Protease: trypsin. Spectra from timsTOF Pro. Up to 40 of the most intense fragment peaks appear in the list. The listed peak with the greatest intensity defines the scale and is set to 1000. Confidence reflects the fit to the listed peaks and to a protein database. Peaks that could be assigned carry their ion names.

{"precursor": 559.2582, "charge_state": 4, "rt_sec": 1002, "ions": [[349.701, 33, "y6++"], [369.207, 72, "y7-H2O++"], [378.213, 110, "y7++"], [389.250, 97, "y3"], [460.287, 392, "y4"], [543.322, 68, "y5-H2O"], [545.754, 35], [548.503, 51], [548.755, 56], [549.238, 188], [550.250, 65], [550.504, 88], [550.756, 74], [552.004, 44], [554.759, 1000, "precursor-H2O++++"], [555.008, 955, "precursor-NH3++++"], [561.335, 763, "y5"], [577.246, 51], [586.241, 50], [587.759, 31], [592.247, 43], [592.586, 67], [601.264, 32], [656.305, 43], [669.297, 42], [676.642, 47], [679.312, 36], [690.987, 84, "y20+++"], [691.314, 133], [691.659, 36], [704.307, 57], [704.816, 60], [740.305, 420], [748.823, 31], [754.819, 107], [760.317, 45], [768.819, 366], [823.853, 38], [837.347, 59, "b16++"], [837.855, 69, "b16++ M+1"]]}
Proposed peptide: YSQGNVSAVGVTYDGHTALTR with a calcium ion in place of two protons (+37.947 Da) (unlocalised) [35%]